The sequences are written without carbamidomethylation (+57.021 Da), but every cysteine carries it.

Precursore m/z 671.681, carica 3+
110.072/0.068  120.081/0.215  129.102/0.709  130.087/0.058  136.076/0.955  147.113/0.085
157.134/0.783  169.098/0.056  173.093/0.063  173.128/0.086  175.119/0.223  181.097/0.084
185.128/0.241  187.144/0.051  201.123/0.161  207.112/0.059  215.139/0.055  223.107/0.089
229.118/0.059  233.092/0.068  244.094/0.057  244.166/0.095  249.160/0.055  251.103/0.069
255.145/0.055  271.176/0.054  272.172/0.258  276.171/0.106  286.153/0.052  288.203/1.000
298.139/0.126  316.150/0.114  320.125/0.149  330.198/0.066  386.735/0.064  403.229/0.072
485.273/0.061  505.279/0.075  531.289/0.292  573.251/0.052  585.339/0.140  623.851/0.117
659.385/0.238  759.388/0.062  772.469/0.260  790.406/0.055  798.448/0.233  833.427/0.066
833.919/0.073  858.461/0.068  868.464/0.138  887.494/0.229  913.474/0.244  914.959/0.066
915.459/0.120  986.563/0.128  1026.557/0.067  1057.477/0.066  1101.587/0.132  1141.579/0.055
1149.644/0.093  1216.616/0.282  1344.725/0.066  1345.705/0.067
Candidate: AIYSSFKDDVDLKQDLR
Reliability: high
Theoretical neutral mass: 2012.0215 Da
Observed mass: 2012.021 Da
Marked peaks:
ion	m/z
F immonium	120.081
Y immonium	136.076
a2	157.134
y1	175.119
b2	185.128
int. DL-28	201.123
int. YS-28	223.107
int. DL	229.118
int. YS-18	233.092
int. QD	244.094
int. YS	251.103
y2-17	271.176
int. FK	276.171
y2	288.203
y5^2	330.198
y6^2	386.735
y3	403.229
y8-17^2	485.273
y4	531.289
y5	659.385
y6	772.469
y14^2	833.427
y7	887.494
y15^2	914.959
y15^2 13C	915.459
y8	986.563
y9	1101.587
y10	1216.616
y11	1344.725

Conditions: Experimental condition: run type: standard. The data were collected using HCD fragmentation. Sample: chemically synthesised peptides.